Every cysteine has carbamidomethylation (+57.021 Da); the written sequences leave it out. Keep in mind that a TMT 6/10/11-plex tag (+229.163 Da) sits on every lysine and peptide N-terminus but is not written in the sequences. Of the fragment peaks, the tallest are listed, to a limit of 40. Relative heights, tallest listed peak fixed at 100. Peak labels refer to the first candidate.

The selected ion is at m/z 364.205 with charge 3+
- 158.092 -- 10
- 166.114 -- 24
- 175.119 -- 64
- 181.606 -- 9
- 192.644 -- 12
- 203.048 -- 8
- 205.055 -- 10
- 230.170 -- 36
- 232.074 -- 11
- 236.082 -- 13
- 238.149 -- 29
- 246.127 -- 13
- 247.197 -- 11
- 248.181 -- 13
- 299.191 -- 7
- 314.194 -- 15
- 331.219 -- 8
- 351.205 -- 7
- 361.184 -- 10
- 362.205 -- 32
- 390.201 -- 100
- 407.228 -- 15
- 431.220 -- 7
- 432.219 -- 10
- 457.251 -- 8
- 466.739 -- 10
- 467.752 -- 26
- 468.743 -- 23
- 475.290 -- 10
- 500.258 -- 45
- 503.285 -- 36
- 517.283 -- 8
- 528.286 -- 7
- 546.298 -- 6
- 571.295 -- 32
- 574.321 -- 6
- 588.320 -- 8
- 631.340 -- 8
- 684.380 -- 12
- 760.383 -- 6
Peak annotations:
175.119	y1 +R
331.219	y2 +R
166.114	y2++
517.283	y4 +GE
588.320	y5 +A
351.205	y6++ +I
390.201	b1 +C
503.285	b2 +I
574.321	b3 +A
631.340	b4 +G
760.383	b5 +E
158.092	y1-NH3
314.194	y2-NH3
500.258	y4-NH3
571.295	y5-NH3
684.380	y6-NH3
362.205	a1
475.290	a2
230.170	tag ion
Peptide call: CIAGERR
Match probability: 99%
Mods: only the fixed ones; Formula: C41[13C]4H80N15[15N]O13S; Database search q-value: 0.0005; Measured neutral mass: 1089.593 Da; Cleavage: one end was not made by the enzyme; Residues the ladder does not order: none

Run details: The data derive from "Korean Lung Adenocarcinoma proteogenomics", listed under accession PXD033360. Origin (species): Homo sapiens. Digestion was done with trypsin. Acquired on Q Exactive with HCD.